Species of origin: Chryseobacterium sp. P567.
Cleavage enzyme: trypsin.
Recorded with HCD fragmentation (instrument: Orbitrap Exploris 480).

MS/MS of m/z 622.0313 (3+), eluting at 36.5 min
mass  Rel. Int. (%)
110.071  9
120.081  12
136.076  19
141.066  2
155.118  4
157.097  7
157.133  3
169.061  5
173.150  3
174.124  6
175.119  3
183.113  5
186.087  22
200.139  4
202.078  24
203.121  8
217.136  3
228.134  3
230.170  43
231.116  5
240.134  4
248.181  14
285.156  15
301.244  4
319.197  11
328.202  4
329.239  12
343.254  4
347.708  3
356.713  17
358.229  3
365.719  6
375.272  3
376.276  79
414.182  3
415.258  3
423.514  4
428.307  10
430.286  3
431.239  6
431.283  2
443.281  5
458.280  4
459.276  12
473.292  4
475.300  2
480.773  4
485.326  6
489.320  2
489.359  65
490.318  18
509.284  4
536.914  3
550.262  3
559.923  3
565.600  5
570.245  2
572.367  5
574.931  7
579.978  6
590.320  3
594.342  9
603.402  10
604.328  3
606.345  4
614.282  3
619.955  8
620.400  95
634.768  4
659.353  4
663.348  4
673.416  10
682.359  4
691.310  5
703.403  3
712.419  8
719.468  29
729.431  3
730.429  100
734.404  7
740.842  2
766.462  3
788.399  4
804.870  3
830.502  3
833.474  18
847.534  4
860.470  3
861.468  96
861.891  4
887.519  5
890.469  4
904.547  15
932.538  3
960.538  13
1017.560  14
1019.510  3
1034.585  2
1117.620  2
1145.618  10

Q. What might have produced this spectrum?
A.
#1 (+229.16)-VVGSTGMVGQVMLK(+229.16)	confident, 99%

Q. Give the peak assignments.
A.
- 157.097: int. VG
- 186.087: int. GQ
- 200.139: int. QV-CO
- 203.121: int. MV-CO
- 228.134: int. QV
- 230.170: cleaved tag
- 231.116: int. MV
- 285.156: int. VGQ
- 301.244: a1
- 329.239: b1
- 376.276: y1
- 428.307: b2
- 485.326: b3
- 489.359: y2
- 620.400: y3
- 712.419: b6-H2O
- 719.468: y4
- 730.429: b6
- 830.502: y5-NH3
- 833.474: a7
- 847.534: y5
- 861.468: b7
- 887.519: y6-NH3
- 904.547: y6
- 932.538: p 2+
- 960.538: b8
- 1017.560: b9
- 1117.620: a10
- 1145.618: b10